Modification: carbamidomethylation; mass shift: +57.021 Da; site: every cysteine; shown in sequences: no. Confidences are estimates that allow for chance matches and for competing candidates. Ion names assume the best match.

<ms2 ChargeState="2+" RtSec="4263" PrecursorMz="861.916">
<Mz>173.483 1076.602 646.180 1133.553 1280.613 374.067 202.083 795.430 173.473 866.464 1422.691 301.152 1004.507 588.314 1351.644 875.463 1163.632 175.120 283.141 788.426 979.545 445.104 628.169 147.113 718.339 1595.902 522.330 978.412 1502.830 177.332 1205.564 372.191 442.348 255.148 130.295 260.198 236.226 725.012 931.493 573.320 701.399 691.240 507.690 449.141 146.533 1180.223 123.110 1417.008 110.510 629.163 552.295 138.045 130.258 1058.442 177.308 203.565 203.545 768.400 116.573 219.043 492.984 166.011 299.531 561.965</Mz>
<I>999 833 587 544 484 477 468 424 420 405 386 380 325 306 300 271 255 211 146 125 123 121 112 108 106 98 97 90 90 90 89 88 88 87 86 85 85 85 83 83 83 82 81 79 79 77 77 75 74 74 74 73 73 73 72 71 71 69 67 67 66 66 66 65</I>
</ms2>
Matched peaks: 175.120 [y1 +R], 588.314 [y5], 701.399 [y6 +L], 788.426 [y7 +S], 875.463 [y8 +S], 1004.507 [y9 +E], 1133.553 [y10 +E], 1280.613 [y11 +F], 1351.644 [y12 +A], 1422.691 [y13 +A], 202.083 [b2 +NS], 301.152 [b3 +V], 372.191 [b4 +A], 283.141 [b3-H2O]
Rank 1: NSVAAFEESSLGQLDR
Confidence in the match: 99%
Molecular formula: C72H115N21O28
Theoretical neutral mass: 1721.8220 Da
Intensity explained: 34%
Protein: Methyl-accepting chemotaxis protein, putative (DVU_2309, Q729P1)
Species: Nitratidesulfovibrio vulgaris
Observed mass: 1721.817 Da
Stretches of unproven order: N1-S2, G12-D15

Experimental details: Sample source (organism): Nitratidesulfovibrio vulgaris str. Hildenborough. Experimental condition: strain: Hildenborough DSM 644; material: whole cell pellet; treatment: no sulfamethoxazole; dose: 0 µM; medium: hydrogen, acetate, sulfate; time: day 31, late stationary phase; extract: tryptic digest of crude extract. Protein cleavage by trypsin. Setup: Orbitrap Fusion, HCD.